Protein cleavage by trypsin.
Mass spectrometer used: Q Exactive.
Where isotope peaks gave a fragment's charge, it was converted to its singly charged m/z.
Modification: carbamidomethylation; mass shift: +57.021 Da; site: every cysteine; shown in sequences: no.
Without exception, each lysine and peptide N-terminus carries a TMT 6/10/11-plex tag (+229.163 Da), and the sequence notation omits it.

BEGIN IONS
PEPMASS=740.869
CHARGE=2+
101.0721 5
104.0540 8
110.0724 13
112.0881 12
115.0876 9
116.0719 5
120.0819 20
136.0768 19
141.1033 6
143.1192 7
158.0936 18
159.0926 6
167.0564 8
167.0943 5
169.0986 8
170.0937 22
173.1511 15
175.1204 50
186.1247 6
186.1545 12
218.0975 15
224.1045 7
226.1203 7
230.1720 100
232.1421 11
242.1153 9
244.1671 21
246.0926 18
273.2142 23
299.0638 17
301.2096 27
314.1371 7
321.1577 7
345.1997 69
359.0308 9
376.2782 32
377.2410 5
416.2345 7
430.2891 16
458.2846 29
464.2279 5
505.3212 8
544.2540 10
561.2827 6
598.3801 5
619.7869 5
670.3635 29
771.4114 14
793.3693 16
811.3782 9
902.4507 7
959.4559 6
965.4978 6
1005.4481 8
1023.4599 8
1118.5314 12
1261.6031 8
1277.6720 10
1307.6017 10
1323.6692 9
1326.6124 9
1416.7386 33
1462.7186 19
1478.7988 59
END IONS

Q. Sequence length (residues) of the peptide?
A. 10 residues in total.

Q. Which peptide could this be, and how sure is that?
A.
* DLPDTM[Oxidation]PQYR	90%
* DLPDTMP[Oxidation]QYR	10%

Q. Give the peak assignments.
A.
101.07 Imm-Q
104.05 Imm-M
112.09 Imm-R-NH3
136.08 Imm-Y
158.09 y1-NH3
175.12 y1
230.17 cleaved tag
314.14 internal PDT
321.16 y2-NH3
345.20 b1
430.29 a2
458.28 b2
670.36 b4
771.41 b5
793.37 y6-H2O
811.38 y6
959.46 y8-CH4SO
1005.45 y8-H2O
1023.46 y8
1118.53 y9-H2O

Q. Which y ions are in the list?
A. y1, y6 and y8.